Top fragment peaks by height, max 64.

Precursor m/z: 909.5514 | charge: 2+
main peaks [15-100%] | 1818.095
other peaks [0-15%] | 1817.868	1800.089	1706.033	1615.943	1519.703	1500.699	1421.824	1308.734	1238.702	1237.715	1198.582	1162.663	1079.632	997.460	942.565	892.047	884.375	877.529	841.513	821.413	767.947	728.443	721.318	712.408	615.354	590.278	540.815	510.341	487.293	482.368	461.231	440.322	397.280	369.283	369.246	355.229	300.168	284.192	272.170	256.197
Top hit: LAVLLAGTHTLLQQALR
P(correct): 0.99
Next best: nothing close
Calculated monoisotopic mass: 1817.0887 Da; Error: -0.3 ppm; Intensity explained: 75%; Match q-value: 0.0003; Protein match: COMM domain-containing protein 5 (Commd5, Q8R395); Protein positions: 82-98; Order not shown by the fragments: L1-V3, G7-T8, Q14-R17
Assigned peaks: 256.197 = a3 | 284.192 = b3 | 355.229 = int(LLQ) | 369.283 = a4 | 397.280 = b4 | 487.293 = y4 | 615.354 = y5 | 728.443 = y6 | 767.947 = y14 2+ | 841.513 = y7 | 942.565 = y8 | 1079.632 = y9 | 1162.663 = y10-H2O | 1237.715 = y11 | 1308.734 = y12 | 1421.824 = y13 | 1615.943 = y15-H2O | 1818.095 = precursor

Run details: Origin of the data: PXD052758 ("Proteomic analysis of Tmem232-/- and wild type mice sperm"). The biological material was derived from Mus musculus. Experimental condition: material: sperm from caudal epididymis; time: 8 weeks old; multiplexed genotypes: Tmem232 knockout and wild type. The enzyme used for digestion was trypsin. Which instrument? timsTOF Pro. Fragment m/z values are singly charged equivalents where a charge could be assigned, and as recorded otherwise.